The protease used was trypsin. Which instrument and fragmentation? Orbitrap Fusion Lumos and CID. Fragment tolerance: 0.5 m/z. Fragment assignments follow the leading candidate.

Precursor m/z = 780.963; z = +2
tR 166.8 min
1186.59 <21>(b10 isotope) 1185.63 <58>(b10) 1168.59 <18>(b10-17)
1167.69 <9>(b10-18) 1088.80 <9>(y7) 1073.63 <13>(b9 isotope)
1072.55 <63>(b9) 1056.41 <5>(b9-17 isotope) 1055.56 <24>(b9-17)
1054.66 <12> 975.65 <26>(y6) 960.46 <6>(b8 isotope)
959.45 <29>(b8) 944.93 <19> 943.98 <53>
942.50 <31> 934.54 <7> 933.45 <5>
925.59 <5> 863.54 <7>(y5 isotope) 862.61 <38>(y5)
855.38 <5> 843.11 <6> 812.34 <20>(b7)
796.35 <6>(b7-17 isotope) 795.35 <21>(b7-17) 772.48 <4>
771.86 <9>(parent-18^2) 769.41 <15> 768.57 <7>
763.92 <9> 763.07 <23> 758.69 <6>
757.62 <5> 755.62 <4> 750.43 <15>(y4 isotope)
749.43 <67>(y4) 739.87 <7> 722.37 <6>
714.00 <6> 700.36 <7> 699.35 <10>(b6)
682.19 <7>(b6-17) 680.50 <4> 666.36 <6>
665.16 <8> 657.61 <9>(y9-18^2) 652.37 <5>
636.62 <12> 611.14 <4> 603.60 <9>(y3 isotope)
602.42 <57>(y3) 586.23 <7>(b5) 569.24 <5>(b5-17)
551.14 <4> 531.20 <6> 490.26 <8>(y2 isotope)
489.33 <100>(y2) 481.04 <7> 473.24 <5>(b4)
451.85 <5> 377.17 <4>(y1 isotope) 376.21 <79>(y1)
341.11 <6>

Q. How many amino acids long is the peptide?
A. It contains 11 residues.

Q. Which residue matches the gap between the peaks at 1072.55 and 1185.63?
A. Gap of 113.08 observed, consistent with residue mass 113.08 for leucine or isoleucine (L/I).

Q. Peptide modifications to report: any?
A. Yes, as follows: a TMT 6/10/11-plex tag on K11.

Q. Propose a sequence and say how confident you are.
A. DNNELLLFILK[TMT6plex]
Conf.: 0.99

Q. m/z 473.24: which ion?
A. mz=473.24; ion=b4; description=the first 4 residues (DNNE), charge 1+